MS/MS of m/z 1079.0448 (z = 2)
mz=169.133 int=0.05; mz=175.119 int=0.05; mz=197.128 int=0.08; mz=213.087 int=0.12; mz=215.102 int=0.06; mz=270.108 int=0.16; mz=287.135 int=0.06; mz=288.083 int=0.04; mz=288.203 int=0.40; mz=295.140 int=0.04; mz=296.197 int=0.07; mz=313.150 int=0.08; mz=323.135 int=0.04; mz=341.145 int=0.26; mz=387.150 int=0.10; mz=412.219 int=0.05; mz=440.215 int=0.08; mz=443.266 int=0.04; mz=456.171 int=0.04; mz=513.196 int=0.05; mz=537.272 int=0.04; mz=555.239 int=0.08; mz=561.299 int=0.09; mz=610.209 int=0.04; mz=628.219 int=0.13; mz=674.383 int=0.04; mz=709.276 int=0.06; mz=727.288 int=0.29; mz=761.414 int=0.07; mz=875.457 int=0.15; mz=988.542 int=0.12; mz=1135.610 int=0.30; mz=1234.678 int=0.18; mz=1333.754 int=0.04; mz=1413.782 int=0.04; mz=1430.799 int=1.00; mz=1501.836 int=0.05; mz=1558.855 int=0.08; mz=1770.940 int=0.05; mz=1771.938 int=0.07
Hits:
  VDGDPDGAPVVFINSLGTDLR: 0.99
Mods: none
Molecular formula: C94H149N25O33
Monoisotopic mass: 2156.0750 Da
Backbone bonds with an ion: 15 of 20
Protein match: 3-oxoadipate enol-lactone hydrolase (catD, Q5LKE7)
Neutral mass: 2156.075 Da
Residues whose order the peaks leave open: V1-D2, G3-D4, P5-D6, G17-D19
Assignments: 1430.799 (y13), 288.203 (y2), 1135.610 (y10), 727.288 (b8), 341.145 (internal PDGA), 1234.678 (y11), 270.108 (internal GDP), 875.457 (y8), 988.542 (y9), 213.087 (internal DP), 387.150 (b4), 561.299 (y5), 1558.855 (y15), 197.128 (internal PV), 761.414 (y7), 296.197 (internal PVV), 1771.938 (y17+i), 215.102 (b2), 709.276 (b8-H2O), 1770.940 (y17), 175.119 (y1), 169.133 (internal PV-CO), 1501.836 (y14), 1413.782 (y13-NH3), 1333.754 (y12), 443.266 (internal PVVF), 674.383 (y6), 288.083 (internal DGD)

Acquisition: The study covers Alteromonas macleodii and Ruegeria pomeroyi DSS-3. Recorded for this sample: strain: DSS-3; material: cells; medium: acetate. Enzyme: trypsin. Instrument of acquisition: Orbitrap Fusion.